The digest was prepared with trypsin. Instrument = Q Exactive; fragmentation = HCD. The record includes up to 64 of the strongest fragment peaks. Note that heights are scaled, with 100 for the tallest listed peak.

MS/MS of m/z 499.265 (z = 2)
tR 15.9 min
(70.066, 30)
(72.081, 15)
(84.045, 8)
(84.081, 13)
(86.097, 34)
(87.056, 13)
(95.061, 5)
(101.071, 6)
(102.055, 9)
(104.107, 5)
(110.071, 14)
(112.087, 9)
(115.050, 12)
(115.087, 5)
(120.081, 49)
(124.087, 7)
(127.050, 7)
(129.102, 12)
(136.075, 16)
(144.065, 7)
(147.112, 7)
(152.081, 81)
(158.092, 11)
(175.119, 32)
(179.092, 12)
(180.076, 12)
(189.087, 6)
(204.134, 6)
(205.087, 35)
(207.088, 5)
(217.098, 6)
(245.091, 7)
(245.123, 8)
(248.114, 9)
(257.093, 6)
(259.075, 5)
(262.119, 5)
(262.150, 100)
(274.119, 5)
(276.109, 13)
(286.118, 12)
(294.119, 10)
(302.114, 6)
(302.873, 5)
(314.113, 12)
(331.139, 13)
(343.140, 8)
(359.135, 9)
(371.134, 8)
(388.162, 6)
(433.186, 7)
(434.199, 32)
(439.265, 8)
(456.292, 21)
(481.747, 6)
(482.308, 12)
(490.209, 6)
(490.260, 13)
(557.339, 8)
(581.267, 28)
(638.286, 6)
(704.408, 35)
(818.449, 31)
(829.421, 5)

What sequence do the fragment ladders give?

Precursor (2+) at m/z 499.265: neutral mass 996.515 Da.

With water plus a proton (19.018) as the starting point, the y ladder from the C-terminus reads:
y1 175.119: +156.101 = R
y? 456.292: +281.173 = a gap of unknown composition
y? 557.339: +101.047 = T
y? 704.408: +147.069 = F
y? 818.449: +114.041 = N
Gap from the last y ion to MH+: 179.07 = H with the terminal +42.01

Start at 1.007 (a proton) and follow the b series from the N-terminus:
b1 180.076: +179.069 = H with the terminal +42.01
b2 294.119: +114.043 = N

So far the sequence reads [Acetyl]-HNFT(281.173 Da)R, with masses in place of the unread parts.

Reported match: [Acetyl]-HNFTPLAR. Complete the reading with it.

281.173: PLA, 281.174 by calculation
Whole peptide: calculated 996.514 Da, measured 996.515.

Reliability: 90%
Explained peaks:
- Imm-P, 70.066
- Imm-L/I, 86.097
- Imm-N, 87.056
- Imm-H, 110.071
- Imm-R-NH3, 112.087
- Imm-F, 120.081
- a(1), 152.081
- y(1)-NH3, 158.092
- y(1), 175.119
- b(1), 180.076
- NF internal, 262.119
- b(2)-H2O, 276.109
- b(2), 294.119
- y(4)-NH3, 439.265
- y(4), 456.292
- prec-H2O 2+, 490.260
- y(5), 557.339
- y(6), 704.408
- y(7), 818.449